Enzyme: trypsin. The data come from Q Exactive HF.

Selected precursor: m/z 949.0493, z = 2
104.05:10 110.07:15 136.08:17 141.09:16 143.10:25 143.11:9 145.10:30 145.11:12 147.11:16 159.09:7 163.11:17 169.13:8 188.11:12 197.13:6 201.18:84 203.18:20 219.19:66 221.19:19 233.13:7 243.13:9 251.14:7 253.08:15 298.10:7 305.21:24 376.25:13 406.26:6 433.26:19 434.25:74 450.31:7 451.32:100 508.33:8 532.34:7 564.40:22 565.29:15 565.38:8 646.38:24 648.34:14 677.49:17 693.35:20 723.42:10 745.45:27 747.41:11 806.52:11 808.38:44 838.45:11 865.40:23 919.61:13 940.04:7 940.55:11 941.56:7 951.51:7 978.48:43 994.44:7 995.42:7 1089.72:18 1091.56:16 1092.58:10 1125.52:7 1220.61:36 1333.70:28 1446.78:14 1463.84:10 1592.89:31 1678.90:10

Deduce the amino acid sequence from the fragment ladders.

The precursor has m/z 949.0493 and charge 2+, which gives a neutral mass of 1896.084 Da.

y series, reading in from the C-terminus, initial value water plus a proton (19.018):
y1 451.32: +432.30 = K(+304.21)
y2 564.40: +113.08 = L/I
y3 677.49: +113.09 = L/I
y4 806.52: +129.03 = E
y5 919.61: +113.09 = L/I
y7 1089.72: +170.11 = a mass that would fit A + V, or G + L/I
y(n) 1463.84: +374.12 = residues left unassigned
Remaining mass between the last y ion and MH+: 433.25 = E with the terminal +304.21

Reading from the N-terminal end, the b series starts at a proton (1.007):
b1 434.25: +433.24 = E with the terminal +304.21
b2 565.29: +131.04 = M
b3 693.35: +128.06 = Q
b4 808.38: +115.03 = D
b5 865.40: +57.02 = G
b6 978.48: +113.08 = L/I
b8 1220.61: +242.13 = a mass that would fit E + L/I
b9 1333.70: +113.09 = L/I
b10 1446.78: +113.08 = L/I
Spacing between the final b ion and MH+ minus water: 432.30 = K(+304.21)

The matched peptide reads (+304.21)-EMQDGILELIK(+304.21) and has a calculated mass of 1896.085 Da. The steps do not tell L from I, so the letters chosen there are not shown by the ladders.

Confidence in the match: high, 99%
Annotation:
451.32,y1
564.40,y2
677.49,y3
806.52,y4
919.61,y5
1089.72,y7
1463.84,y10
434.25,b1
565.29,b2
693.35,b3
808.38,b4
865.40,b5
978.48,b6
1220.61,b8
1333.70,b9
1446.78,b10
508.33,y6-NH3(2+)
723.42,y10-H2O(2+)
406.26,a1
940.04,precursor-H2O(2+)
243.13,internal-LE
104.05,immonium M
305.21,cleaved tag
940.55,precursor-H2O(2+)+i